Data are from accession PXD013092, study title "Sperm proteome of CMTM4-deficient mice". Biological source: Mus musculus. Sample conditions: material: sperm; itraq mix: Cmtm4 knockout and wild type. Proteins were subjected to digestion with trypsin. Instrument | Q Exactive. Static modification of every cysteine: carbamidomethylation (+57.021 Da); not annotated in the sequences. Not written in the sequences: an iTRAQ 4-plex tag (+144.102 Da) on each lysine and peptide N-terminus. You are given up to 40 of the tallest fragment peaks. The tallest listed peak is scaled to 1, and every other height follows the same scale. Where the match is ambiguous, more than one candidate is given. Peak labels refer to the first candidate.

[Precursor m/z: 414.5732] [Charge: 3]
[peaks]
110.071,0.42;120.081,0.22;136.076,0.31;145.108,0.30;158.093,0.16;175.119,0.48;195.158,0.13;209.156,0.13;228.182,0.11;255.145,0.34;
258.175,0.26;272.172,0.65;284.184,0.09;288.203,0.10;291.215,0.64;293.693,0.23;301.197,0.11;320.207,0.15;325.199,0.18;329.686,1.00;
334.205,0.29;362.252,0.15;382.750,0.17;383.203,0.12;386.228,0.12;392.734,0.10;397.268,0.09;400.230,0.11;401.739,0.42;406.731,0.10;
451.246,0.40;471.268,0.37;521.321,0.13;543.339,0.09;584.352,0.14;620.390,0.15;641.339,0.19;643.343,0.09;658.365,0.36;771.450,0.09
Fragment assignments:
175.12 y1
272.17 y2
400.23 y3
471.27 y4
584.35 y5
543.34 b3
658.37 b4
329.69 b4(2+)
771.45 b5
386.23 b5(2+)
158.09 y1-NH3
255.15 y2-NH3
383.20 y3-NH3
397.27 b2-NH3
641.34 b4-NH3
145.11 intact tag
Proposed peptides: {"RIEDLAQPR": 0.99}
Modifications: only the fixed ones; Calculated mass: 1240.7010 Da; Cleavages seen: 6 of 8; Taxon: Mus musculus; Precursor neutral mass: 1240.698 Da; Order not fixed by the main ion series: R1-E3